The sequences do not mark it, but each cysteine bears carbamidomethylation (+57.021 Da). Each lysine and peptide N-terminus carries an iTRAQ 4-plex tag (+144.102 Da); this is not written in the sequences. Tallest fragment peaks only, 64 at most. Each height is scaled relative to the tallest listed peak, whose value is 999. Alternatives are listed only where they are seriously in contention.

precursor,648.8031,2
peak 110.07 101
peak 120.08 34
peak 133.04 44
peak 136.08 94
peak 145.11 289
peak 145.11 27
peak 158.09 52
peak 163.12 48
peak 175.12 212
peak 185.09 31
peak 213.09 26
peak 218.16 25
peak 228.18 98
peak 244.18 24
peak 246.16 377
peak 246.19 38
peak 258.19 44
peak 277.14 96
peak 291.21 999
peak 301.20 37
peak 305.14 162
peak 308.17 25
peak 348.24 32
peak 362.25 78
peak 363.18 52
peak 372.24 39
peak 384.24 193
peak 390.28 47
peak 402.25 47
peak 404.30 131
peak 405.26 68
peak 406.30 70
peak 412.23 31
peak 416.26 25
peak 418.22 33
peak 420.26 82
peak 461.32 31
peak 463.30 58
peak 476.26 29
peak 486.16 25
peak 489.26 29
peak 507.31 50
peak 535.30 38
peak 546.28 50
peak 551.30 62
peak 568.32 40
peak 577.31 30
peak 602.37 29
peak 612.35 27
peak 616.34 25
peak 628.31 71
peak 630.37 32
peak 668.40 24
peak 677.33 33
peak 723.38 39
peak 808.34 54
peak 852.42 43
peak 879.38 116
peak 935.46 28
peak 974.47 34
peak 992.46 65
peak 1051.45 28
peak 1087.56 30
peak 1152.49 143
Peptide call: CIAGMCVDAR 99%
Error: +0.8 ppm
Explained intensity: 32%
Cleavages seen: 7 of 9
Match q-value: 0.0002
Protein: E3 ubiquitin-protein ligase TRIM32 (Trim32, Q8CH72)
Organism: Mus musculus
Precursor neutral mass: 1295.592 Da
What each peak is:
| m/z | ion |
|---|---|
| 175.12 | y1 |
| 246.16 | y2 |
| 808.34 | y7 |
| 879.38 | y8 |
| 992.46 | y9 |
| 305.14 | b1 |
| 418.22 | b2 |
| 489.26 | b3 |
| 546.28 | b4 |
| 677.33 | b5 |
| 1051.45 | b8 |
| 158.09 | y1-NH3 |
| 277.14 | a1 |
| 133.04 | Imm-C(cam) |
| 145.11 | tag ion |

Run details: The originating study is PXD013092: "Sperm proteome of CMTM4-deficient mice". The biological material was derived from Mus musculus. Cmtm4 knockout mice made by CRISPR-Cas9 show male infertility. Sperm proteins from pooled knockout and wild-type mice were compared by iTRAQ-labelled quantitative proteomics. Recorded for this sample: material: sperm; itraq mix: Cmtm4 knockout and wild type. Digested with trypsin. The peptides were measured on Q Exactive.